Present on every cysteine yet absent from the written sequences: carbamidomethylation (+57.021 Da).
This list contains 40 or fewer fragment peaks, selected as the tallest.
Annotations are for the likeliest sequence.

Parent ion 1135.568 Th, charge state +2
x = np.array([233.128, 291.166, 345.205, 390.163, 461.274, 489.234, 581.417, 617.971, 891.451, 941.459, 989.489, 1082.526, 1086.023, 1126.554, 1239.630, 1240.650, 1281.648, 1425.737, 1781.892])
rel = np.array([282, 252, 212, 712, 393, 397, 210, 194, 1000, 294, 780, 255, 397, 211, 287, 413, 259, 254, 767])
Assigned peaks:
  291.166 y3
  461.274 y5
  989.489 y10
  1239.630 y12
  1425.737 y14
  1781.892 y18
  891.451 y18 2+
  1086.023 y21 2+
  489.234 b4
  1281.648 b12
  1126.554 prec-H2O 2+
  390.163 int PYE
Call: VPYEPTSASVHIGQDEVAVGSK
Estimated confidence: 90%
Modifications: none
Chemical formula: C99H156N26O35
Intensity explained: 75%
Measured neutral mass: 2269.121 Da

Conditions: Sample organism: Nematostella vectensis. Proteins were cut into peptides with trypsin. Spectra from Q Exactive, fragmentation method HCD.